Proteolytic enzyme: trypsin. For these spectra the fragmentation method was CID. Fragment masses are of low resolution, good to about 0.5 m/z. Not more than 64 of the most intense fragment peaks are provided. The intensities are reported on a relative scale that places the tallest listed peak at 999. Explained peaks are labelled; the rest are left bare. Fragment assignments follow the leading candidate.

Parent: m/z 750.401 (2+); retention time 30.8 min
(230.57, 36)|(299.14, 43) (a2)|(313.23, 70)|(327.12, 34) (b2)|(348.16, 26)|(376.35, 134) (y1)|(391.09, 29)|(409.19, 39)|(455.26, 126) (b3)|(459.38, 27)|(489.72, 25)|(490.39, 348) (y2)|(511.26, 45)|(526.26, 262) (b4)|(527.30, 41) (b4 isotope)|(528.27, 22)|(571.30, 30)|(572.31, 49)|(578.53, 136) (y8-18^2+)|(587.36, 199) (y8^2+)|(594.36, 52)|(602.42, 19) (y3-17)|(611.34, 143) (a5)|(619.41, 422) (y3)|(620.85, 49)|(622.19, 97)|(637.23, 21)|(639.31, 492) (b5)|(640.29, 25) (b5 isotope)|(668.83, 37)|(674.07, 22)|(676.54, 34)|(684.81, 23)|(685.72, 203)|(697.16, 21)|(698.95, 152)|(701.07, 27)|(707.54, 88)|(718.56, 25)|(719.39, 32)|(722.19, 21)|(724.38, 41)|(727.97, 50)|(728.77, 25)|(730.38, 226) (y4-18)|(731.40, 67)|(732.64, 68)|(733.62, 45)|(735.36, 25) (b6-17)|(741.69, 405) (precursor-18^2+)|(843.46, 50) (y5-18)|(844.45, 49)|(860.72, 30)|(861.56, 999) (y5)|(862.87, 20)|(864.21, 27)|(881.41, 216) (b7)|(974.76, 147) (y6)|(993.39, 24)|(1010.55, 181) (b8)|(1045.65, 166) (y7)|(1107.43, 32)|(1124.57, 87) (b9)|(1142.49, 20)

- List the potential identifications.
  YYQAILEENK(+229.16)
Probability correct: 99%

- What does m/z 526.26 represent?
  Ion: b4. m/z: 526.26. Corresponds to the first 4 residues (YYQA), charge 1+.

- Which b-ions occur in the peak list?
  b2, b3, b4, b5, b7, b8 and b9.